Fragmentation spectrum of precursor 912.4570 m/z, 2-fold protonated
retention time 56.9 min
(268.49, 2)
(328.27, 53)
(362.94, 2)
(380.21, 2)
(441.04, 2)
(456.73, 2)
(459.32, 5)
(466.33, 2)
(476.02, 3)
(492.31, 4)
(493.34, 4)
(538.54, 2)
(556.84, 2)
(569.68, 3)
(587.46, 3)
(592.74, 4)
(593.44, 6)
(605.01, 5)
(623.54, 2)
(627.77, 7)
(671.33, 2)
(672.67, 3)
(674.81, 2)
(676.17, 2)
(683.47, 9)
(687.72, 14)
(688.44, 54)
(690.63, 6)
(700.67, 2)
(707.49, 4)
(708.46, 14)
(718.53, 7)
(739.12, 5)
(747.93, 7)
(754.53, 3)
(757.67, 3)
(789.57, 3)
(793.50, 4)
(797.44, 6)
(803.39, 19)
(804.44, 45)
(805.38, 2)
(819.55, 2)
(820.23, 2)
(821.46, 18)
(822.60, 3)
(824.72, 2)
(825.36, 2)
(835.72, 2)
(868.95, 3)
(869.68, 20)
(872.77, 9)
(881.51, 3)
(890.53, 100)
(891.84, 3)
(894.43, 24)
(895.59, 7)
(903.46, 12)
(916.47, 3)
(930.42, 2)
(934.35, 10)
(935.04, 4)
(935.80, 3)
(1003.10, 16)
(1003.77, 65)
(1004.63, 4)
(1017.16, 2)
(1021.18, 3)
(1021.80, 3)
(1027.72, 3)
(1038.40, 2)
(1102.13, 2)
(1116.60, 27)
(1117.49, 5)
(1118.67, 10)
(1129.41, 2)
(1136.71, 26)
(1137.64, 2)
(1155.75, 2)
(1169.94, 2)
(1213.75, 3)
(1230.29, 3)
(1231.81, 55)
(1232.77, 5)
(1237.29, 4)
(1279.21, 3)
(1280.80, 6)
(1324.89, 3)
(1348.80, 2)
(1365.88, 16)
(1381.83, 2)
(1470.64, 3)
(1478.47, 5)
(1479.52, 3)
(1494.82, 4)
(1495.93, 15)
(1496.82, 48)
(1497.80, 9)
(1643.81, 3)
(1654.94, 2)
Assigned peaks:
y2 +FR[Label:13C(6)]: 328.27
y5 +SGD: 587.46
y6 +T: 688.44
y7 +D: 803.39
y8 +S: 890.53
y9 +I: 1003.77
y10 +I: 1116.60
y11 +D: 1231.81
y12 +K[Label:13C(6)]: 1365.88
y12^2: 683.47
y13 +E: 1494.82
b4: 459.32
b5 +K[Label:13C(6)]: 593.44
b6 +D: 708.46
b7 +I: 821.46
b8 +I: 934.35
b9 +S: 1021.80
b10 +D: 1136.71
b12 +TS: 1324.89
b13 +G: 1381.83
b14 +D: 1496.82
b15 +F: 1643.81
y6-NH3: 671.33
y11-H2O: 1213.75
y12-NH3: 1348.80
b8-H2O: 916.47
b10-H2O: 1118.67
a7: 793.50
y14^2 or b7-NH3: 804.44
prec-H2O^2: 903.46
b7 iso1: 822.60
y10 iso1: 1117.49
b10 iso1: 1137.64
y11 iso1: 1232.77
b14 iso1: 1497.80
Best candidate: TDLEK[Label:13C(6)]DIISDTSGDFR[Label:13C(6)]
Match probability: 99%
Elemental formula: C64[13C]12H122N20O31; Monoisotopic mass: 1822.8987 Da; Cleavages seen: 13 of 15; Protein's organism: Mus musculus; Observed mass: 1822.899 Da; Residues whose order the peaks leave open: T1-L3

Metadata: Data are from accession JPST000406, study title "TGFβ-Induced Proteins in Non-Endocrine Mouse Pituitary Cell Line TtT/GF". The specimen is from Mus musculus. Experimental condition: strain: TtT/GF; material: cultured cells; silac mix: vehicle (light) and TGFβ (heavy); fraction: fraction 1. Peptides were generated by digestion with trypsin. The data come from LTQ Orbitrap. Fragment m/z values are accurate only to about 0.5.